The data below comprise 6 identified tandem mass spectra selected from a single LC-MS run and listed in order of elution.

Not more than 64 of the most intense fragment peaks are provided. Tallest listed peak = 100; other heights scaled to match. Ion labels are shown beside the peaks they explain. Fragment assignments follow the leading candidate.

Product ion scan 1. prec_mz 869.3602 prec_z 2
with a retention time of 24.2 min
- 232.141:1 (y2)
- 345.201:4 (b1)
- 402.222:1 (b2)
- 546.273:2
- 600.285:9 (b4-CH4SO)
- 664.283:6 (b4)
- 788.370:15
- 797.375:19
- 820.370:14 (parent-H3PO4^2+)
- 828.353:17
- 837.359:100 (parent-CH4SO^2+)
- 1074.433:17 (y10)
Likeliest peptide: [+229.1629]-DGM[+15.9949]DNQGGY[+79.9663]GSVGR
Assignment confidence: fairly confident
Elemental formula: C63[13C]4H106N20[15N]O29PS

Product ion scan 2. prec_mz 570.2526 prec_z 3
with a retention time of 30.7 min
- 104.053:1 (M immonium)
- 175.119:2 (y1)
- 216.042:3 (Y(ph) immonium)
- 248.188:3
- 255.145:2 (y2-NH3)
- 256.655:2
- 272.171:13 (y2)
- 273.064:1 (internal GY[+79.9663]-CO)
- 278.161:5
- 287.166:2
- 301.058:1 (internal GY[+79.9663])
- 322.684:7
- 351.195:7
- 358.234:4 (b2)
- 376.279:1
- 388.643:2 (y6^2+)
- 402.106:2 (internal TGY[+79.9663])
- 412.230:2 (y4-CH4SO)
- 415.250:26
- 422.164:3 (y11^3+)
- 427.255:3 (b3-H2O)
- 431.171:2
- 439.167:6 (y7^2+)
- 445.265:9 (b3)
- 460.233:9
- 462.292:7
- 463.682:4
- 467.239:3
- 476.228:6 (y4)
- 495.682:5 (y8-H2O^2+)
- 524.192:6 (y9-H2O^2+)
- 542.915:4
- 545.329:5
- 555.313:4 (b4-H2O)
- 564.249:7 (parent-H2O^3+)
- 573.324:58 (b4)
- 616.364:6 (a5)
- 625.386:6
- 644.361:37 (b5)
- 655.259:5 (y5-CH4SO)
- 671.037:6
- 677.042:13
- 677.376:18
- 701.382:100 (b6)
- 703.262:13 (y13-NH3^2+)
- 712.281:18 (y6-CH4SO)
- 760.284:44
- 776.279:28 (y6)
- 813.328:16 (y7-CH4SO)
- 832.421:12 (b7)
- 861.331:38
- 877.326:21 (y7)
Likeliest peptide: [+229.1629]-GASQAGMTGY[+79.9663]GM[+15.9949]PR
Assignment confidence: fairly confident
Elemental formula: C64[13C]4H111N19[15N]O25PS2

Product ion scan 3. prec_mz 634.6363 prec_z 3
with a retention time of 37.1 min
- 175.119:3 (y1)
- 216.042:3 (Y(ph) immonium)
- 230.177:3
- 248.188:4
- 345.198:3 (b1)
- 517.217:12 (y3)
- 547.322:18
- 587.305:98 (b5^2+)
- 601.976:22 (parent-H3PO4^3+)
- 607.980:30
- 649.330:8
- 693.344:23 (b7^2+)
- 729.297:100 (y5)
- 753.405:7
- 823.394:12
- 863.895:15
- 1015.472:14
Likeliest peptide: [+229.1629]-DIY[+79.9663]K[+229.1629]DPDY[+79.9663]VR
Assignment confidence: fairly confident
Elemental formula: C74[13C]8H128N16[15N]2O29P2

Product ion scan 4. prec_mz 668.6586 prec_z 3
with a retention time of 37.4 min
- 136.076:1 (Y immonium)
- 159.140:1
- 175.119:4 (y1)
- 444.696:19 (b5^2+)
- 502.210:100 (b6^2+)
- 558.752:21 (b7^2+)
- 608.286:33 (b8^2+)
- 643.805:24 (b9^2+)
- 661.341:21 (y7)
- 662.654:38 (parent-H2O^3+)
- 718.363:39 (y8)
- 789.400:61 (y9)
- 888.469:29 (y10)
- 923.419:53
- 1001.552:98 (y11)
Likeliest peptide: [+229.1629]-Y[+79.9663]GSRDDLVAGPGFGGAR
Assignment confidence: fairly confident
Next best: [+229.1629]-YGS[+79.9663]RDDLVAGPGFGGAR (doubtful)
Elemental formula: C81[13C]4H132N24[15N]O29P

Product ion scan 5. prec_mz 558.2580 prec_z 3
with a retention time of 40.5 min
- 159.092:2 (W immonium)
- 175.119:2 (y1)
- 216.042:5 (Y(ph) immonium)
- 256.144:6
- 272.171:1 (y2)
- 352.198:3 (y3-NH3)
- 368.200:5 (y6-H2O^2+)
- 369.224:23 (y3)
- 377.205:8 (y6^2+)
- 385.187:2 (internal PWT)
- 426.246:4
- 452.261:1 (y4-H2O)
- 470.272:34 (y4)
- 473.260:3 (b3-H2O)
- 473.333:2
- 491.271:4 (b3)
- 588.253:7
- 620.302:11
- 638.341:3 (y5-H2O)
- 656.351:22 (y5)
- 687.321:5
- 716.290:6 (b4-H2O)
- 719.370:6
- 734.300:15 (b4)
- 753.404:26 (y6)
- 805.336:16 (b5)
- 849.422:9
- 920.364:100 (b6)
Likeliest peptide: [+229.1629]-SSSY[+79.9663]ADPWTPPR
Assignment confidence: confident
Elemental formula: C69[13C]4H107N17[15N]O25P

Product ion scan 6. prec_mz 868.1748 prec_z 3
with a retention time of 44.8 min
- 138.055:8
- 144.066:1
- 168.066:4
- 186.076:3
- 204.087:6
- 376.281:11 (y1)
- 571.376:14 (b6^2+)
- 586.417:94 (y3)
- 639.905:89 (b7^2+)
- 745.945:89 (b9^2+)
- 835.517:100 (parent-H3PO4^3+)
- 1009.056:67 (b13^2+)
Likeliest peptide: [+229.1629]-IEIAQK[+229.1629]HPDIY[+79.9663]AVPIK[+229.1629]
Assignment confidence: fairly confident
Elemental formula: C110[13C]12H200N24[15N]3O32P

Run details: Organism: Homo sapiens. Cells lysed in denaturing buffer, reduced/alkylated, trypsin digested, desalted; anti-phosphotyrosine (pY-1000) immunoprecipitation, TMT labelling, IMAC enrichment; nanoLC-MS/MS on Q Exactive HF-X with TMT quantification. Experimental condition: material: KRAS G12C lung cancer cell lines; genotype: KRAS G12C; extract: phosphotyrosine peptide enrichment (anti-pY-1000 and IMAC). Digestion: trypsin.